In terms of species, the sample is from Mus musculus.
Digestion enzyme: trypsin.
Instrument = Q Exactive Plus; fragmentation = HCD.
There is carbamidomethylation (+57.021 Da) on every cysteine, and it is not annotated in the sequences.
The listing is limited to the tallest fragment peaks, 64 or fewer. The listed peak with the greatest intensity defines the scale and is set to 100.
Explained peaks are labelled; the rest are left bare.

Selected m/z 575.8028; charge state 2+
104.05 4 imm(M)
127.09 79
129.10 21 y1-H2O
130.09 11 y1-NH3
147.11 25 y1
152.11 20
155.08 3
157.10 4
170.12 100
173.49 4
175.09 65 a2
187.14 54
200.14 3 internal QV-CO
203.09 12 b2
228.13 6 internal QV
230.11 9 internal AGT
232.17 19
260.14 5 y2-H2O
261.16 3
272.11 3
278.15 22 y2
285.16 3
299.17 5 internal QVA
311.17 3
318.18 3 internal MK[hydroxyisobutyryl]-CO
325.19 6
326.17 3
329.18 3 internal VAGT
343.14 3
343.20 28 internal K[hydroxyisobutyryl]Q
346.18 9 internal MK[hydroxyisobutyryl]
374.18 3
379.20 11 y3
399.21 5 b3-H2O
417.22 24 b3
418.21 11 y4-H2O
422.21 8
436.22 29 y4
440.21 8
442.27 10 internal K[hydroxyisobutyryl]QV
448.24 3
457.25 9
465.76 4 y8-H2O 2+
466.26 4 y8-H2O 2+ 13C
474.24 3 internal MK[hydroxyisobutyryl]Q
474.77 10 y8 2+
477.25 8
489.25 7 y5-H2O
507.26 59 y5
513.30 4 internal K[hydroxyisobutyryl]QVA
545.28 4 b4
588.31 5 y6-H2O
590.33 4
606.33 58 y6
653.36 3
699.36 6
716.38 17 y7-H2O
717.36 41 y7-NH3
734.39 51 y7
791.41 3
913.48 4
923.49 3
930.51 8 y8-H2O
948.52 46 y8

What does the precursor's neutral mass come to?
Taking the proton mass 1.00728 off the m/z and then multiplying by 2 gives 1149.591 Da.

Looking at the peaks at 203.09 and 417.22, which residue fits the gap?
A residue mass of 214.13, that of lysine (K) with hydroxyisobutyrylation, matches the observed gap of 214.13.

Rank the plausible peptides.
AMK[hydroxyisobutyryl]QVAGTMK
Conf.: fairly high

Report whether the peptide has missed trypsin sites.
Missed cleavages: none.